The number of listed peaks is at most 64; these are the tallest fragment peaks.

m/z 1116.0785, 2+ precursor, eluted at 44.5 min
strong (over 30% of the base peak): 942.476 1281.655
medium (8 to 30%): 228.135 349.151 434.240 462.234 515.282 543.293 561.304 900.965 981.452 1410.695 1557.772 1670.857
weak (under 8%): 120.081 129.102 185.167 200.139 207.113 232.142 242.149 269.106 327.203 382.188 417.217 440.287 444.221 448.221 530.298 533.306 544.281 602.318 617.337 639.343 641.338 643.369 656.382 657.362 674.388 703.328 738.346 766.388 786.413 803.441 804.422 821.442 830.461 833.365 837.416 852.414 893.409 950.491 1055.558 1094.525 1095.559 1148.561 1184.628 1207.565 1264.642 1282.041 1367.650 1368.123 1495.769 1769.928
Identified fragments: {"immonium F": 120.081, "internal-NI-CO": 200.139, "a(2)": 207.113, "internal-NI": 228.135, "y(2)": 232.142, "internal-NIV": 327.203, "b(3)": 349.151, "a(4)": 434.240, "internal-NIVL": 440.287, "b(4)-H2O": 444.221, "b(4)": 462.234, "a(5)": 533.306, "b(5)-H2O": 543.293, "b(5)-NH3": 544.281, "b(5)": 561.304, "y(6)": 617.337, "y(12)^2+": 641.338, "b(6)-H2O": 656.382, "b(6)-NH3": 657.362, "b(6)": 674.388, "b(7)-H2O": 803.441, "b(7)-NH3": 804.422, "b(7)": 821.442, "y(9)": 942.476, "b(8)": 950.491, "y(10)": 1055.558, "y(12)-NH3": 1264.642, "y(12)": 1281.655, "y(13)": 1410.695, "y(14)": 1557.772, "y(15)": 1670.857, "y(16)": 1769.928}
Suggested sequence: SFNIVLFEPEIPNNTGNIGR (99%)
Chemical formula: C100H155N27O31
Precursor mass error: +1.9 ppm
Explained intensity: 75%
Cleavages seen: 10 of 19
Protein match: Putative tRNA (cytidine(34)-2'-O)-methyltransferase (Celly_0868, F0RD13)
Residues whose order the peaks leave open: S1-N3, P9-E10, P12-N14, T15-I18, G19-R20

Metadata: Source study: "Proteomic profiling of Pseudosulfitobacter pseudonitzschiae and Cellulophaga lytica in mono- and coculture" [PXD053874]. The study's record names Cellulophaga lytica and Pseudosulfitobacter pseudonitzschiae. Sample details: material: cells from agar colonies; medium: RMAR agar (1.2% agar). The protease here was trypsin. Spectra from Orbitrap Exploris 480, fragmentation method HCD.